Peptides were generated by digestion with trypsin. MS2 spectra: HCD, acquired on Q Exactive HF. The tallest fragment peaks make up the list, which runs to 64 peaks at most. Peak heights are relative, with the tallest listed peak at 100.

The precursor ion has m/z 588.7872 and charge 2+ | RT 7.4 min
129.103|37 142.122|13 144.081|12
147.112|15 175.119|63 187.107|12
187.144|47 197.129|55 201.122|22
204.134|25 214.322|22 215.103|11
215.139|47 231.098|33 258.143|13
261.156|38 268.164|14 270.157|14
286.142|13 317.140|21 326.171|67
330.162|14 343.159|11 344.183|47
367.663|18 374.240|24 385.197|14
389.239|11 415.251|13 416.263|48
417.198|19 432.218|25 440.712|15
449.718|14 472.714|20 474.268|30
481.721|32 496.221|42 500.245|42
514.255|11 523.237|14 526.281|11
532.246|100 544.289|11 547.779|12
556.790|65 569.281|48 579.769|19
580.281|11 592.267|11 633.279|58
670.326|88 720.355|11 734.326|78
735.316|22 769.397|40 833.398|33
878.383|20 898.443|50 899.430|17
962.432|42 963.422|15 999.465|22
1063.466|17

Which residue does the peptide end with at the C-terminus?
The residue is arginine (R).

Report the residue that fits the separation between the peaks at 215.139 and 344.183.
It works out to 129.044, which fits glutamate (E) (residue mass 129.043).

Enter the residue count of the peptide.
Number of residues: 10.

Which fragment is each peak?
y1 at 175.119 | y4 at 496.221 | y5 at 633.279 | y5(2+) at 317.140 | y6 at 734.326 | y6(2+) at 367.663 | y7 at 833.398 | y7(2+) at 417.198 | y8 at 962.432 | y8(2+) at 481.721 | y9 at 1063.466 | y9(2+) at 532.246 | b2 at 215.139 | b3 at 344.183 | b5 at 544.289 | y4-CH4SO at 432.218 | y5-CH4SO at 569.281 | y6-CH4SO at 670.326 | y7-CH4SO at 769.397 | y8-CH4SO at 898.443 | y8-H2O(2+) at 472.714 | y9-CH4SO(2+) at 500.245 | y9-H2O(2+) at 523.237 | b2-H2O at 197.129 | b3-H2O at 326.171 | b5-H2O at 526.281 | a2 at 187.144 | parent-CH4SO(2+) at 556.790 | parent-NH3(2+) at 580.281 | internal-VT at 201.122 | internal-TE at 231.098

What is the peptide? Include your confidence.
ITEVTHSSM[+15.9949]R - 0.99

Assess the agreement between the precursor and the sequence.
Computed m/z 588.7875, giving -0.5 ppm error.

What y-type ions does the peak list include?
y1, y4, y5, y6, y7, y8 and y9.

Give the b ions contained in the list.
b2, b3 and b5.

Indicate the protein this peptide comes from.
Collagen alpha-1(XII) chain (col12a1b, A0A8M6YUY1), residues 1577 to 1586.